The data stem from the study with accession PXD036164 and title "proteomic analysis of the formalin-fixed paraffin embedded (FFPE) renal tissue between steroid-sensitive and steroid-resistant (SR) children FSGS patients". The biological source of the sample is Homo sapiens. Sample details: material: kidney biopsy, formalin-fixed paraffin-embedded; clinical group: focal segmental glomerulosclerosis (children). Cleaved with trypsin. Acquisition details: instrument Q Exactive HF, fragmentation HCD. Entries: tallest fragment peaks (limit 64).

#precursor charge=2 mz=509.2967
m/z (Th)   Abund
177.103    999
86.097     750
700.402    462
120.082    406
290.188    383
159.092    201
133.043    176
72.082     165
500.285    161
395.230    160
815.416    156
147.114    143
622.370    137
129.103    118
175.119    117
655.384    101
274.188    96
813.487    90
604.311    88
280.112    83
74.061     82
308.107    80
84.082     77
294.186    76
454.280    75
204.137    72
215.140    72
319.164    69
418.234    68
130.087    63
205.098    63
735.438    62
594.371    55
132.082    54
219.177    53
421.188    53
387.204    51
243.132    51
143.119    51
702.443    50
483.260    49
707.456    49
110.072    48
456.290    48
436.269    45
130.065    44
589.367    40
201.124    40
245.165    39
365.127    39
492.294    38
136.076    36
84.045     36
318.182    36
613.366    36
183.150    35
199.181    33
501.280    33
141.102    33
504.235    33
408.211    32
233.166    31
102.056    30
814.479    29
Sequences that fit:
- (+57.02)-FLSLPEVR: probable, 85%
- anything else: outside chance, 15%
PTMs: carbamidomethylation on the N-terminus | Formula: C47H76N12O13 | Calculated monoisotopic mass: 1016.5655 Da | Mass error: +13.1 ppm | Cleavages seen: 6 of 7 | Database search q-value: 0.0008 | Source protein: Probable serine carboxypeptidase CPVL (CPVL, Q9H3G5) | Protein positions: 332-339 | Species: Homo sapiens | Neutral mass: 1016.579 Da
Fragment ions: 72.082 V immonium, 84.045 E-H2O immonium, 86.097 L/I immonium, 102.056 E immonium, 120.082 F immonium, 175.119 y1, 177.103 a1, 201.124 int. LS, 205.098 b1, 274.188 y2, 290.188 a2, 318.182 b2, 387.204 b3-H2O, 483.260 y4-NH3, 500.285 y4, 613.366 y5, 700.402 y6, 813.487 y7